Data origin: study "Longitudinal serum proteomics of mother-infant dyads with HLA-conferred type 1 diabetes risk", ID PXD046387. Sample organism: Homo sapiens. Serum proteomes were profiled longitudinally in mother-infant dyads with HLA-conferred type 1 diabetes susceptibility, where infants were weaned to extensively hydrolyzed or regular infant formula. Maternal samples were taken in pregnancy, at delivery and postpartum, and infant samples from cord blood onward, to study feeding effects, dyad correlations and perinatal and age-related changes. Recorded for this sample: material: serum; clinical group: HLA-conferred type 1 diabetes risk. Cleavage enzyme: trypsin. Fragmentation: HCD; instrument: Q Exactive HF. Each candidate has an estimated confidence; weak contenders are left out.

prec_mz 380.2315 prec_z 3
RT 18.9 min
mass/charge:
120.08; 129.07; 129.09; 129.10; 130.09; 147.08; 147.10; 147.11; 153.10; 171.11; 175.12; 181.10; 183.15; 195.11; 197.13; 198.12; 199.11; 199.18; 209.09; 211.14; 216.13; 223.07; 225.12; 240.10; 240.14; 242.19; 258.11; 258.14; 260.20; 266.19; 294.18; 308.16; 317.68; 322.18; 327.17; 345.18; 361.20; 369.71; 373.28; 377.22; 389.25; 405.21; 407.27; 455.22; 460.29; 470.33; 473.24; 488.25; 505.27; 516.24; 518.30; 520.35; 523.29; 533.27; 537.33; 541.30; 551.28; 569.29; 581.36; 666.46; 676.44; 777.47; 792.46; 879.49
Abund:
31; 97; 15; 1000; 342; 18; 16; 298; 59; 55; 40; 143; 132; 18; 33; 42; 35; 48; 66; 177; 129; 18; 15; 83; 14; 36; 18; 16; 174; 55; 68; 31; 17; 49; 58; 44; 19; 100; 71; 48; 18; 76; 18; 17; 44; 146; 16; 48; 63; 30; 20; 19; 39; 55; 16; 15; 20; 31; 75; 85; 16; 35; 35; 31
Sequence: SKEQLT(-h2o)PLIK
ID confidence: 90%
Not ruled out: none
Mods: dehydration on T6; Molecular formula: C52H91N13O15; Calculated mass: 1137.6758 Da; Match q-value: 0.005; Taxon: Homo sapiens; Order taken from the database: S1-K2, L5-T6
Annotation: y1-H2O+ = 129.10 | y1-NH3+ = 130.09 | y1+ = 147.11 | b2-H2O+ = 198.12 | b2-NH3+ = 199.11 | b2+ = 216.13 | y2-H2O+ = 242.19 | y2+ = 260.20 | int. LT(-h2o)P = 294.18 | b3-H2O+ = 327.17 | b3+ = 345.18 | y3+ = 373.28 | y7-NH3++ = 389.25 | int. LT(-h2o)PL = 407.27 | b4-H2O+ = 455.22 | y4+ = 470.33 | b4+ = 473.24 | b5-NH3+ = 569.29 | y6+ = 666.46 | b8+ = 879.49